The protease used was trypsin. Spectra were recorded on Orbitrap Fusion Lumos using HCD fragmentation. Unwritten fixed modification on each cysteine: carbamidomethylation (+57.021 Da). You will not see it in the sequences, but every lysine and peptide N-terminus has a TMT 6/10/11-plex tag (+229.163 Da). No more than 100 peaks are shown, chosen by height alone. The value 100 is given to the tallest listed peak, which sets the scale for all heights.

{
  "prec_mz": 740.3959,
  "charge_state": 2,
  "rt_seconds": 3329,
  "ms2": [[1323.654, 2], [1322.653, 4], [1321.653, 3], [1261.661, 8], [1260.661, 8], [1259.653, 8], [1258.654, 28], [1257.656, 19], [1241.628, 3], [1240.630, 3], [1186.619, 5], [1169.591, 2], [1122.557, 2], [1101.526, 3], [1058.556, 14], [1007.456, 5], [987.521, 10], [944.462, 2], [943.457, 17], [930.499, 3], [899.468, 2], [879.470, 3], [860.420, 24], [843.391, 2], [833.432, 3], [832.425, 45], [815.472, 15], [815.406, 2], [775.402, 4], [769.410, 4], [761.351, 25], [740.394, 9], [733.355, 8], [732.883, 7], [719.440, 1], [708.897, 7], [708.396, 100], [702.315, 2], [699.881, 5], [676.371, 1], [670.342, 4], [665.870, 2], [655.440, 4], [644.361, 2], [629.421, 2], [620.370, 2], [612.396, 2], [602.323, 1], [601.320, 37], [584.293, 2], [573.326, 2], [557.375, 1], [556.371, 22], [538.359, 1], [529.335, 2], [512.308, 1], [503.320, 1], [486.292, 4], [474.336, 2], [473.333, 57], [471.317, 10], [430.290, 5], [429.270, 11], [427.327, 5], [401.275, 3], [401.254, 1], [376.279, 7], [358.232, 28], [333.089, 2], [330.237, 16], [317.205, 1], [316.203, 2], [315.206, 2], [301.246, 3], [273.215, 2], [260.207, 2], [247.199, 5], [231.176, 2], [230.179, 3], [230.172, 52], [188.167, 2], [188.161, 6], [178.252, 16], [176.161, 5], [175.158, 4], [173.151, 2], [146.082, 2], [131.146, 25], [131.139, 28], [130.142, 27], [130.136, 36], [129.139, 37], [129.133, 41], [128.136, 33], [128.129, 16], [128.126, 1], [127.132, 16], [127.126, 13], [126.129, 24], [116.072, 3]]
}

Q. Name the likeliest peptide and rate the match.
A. QAGDCVM[+15.9949]PK [99%]

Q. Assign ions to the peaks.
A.
708.396: precursor-CH4SO++
473.333: y2+
230.172: whole tag
832.425: a6+
129.133: reporter
129.139: reporter
601.320: b4+
130.136: reporter
128.136: reporter
131.139: reporter
358.232: b1+
130.142: reporter
761.351: b5+
131.146: reporter
126.129: reporter
860.420: b6+
556.371: y3-CH4SO+
943.457: b7-CH4SO+
127.132: reporter
128.129: reporter
330.237: a1+
815.472: y5-CH4SO+
1058.556: y8-CH4SO+
127.126: reporter
429.270: b2+
987.521: y7-CH4SO+
740.394: precursor++
733.355: a5+
376.279: y1+
708.897: precursor-CH4SO++ isotope
1007.456: b7+
655.440: y4-CH4SO+
486.292: b3+
401.275: a2+
930.499: y6-CH4SO+
879.470: y5+
833.432: a6+ isotope
474.336: y2+ isotope
584.293: b4-NH3+
620.370: y3+
333.089: internal GDC
231.176: whole tag isotope
944.462: b7-CH4SO+ isotope
1122.557: y8+
573.326: a4+
843.391: b6-NH3+
719.440: y4+
602.323: b4+ isotope
557.375: y3-CH4SO+ isotope
128.126: reporter

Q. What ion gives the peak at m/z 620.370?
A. At m/z 620.370 the ion is y3+, which denotes the last 3 residues (MPK), charge 1+.

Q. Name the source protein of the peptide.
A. MOSC domain containing protein (Dhaf_1402, B8FNT3), residues 113 to 121.

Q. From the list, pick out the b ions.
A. b1, b2, b3, b4, b5, b6 and b7.